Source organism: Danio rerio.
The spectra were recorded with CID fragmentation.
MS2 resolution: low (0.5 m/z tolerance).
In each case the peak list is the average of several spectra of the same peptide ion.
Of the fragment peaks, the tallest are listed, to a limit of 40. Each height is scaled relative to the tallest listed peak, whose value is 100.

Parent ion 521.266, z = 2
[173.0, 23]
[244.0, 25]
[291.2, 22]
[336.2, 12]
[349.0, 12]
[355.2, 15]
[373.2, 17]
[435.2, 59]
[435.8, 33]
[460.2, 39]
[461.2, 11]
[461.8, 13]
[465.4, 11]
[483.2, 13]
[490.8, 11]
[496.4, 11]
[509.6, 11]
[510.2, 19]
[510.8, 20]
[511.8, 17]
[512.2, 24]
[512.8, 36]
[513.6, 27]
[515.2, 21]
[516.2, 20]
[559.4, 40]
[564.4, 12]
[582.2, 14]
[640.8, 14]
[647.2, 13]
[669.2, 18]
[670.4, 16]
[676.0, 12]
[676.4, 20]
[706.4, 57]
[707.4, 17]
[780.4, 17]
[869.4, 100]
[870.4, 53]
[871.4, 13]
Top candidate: TAYFVSEPK, probability 99%
Elemental formula: C49H72N10O15; Intensity explained: 59%; Bonds covered: 6 of 8; Stretches of unproven order: T1-A2, P8-K9
Ion assignments:
[173.0, 23] b2
[244.0, 25] y2
[291.2, 22] n/a
[336.2, 12] b3
[349.0, 12] n/a
[355.2, 15] y3-18
[373.2, 17] y3
[435.2, 59] y7^2
[435.8, 33] n/a
[460.2, 39] y4
[461.2, 11] y4 M+1
[461.8, 13] n/a
[465.4, 11] n/a
[483.2, 13] b4
[490.8, 11] n/a
[496.4, 11] n/a
[509.6, 11] n/a
[510.2, 19] n/a
[510.8, 20] n/a
[511.8, 17] n/a
[512.2, 24] parent-18^2
[512.8, 36] n/a
[513.6, 27] n/a
[515.2, 21] n/a
[516.2, 20] n/a
[559.4, 40] y5
[564.4, 12] n/a
[582.2, 14] b5
[640.8, 14] n/a
[647.2, 13] n/a
[669.2, 18] b6
[670.4, 16] n/a
[676.0, 12] n/a
[676.4, 20] n/a
[706.4, 57] y6
[707.4, 17] y6 M+1
[780.4, 17] b7-18
[869.4, 100] y7
[870.4, 53] y7 M+1
[871.4, 13] n/a